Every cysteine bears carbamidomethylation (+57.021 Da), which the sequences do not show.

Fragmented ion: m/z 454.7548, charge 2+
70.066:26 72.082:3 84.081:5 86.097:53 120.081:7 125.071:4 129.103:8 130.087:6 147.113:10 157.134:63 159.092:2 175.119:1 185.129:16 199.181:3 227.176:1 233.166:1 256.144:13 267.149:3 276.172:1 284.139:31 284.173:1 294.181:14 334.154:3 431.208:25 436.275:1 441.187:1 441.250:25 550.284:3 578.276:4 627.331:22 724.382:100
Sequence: ALPWFFK 0.99
PTMs: none
Formula: C49H65N9O8
Mass error: -0.6 ppm
Matched intensity: 95%
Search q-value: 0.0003
Protein match: Major facilitator superfamily (MFS) profile domain-containing protein (SMACR_08653, A0A8S8ZLE2)
Interpreted peaks:
70.066 26 P immonium
72.082 3 unknown
84.081 5 K-NH3 immonium
86.097 53 L/I immonium
120.081 7 F immonium
125.071 4 unknown
129.103 8 y1-H2O
130.087 6 y1-NH3
147.113 10 y1
157.134 63 a2
159.092 2 W immonium
175.119 1 unknown
185.129 16 b2
199.181 3 unknown
227.176 1 unknown
233.166 1 unknown
256.144 13 internal-PW-CO
267.149 3 unknown
276.172 1 y2-H2O
284.139 31 internal-PW
284.173 1 unknown
294.181 14 y2
334.154 3 internal-WF
431.208 25 internal-PWF
436.275 1 unknown
441.187 1 unknown
441.250 25 y3
550.284 3 unknown
578.276 4 internal-PWFF
627.331 22 y4
724.382 100 y5

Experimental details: Organism of origin: Sordaria macrospora. Recorded for this sample: material: mycelium; medium: biomalt maize medium (BMM), liquid; time: 3 days growth; extract: anti-TagRFP-T pulldown, in-gel tryptic digest. Protein cleavage by trypsin. The experiment used Q Exactive HF as its mass spectrometer. The software merged each recognised isotope cluster into one peak at charge 1.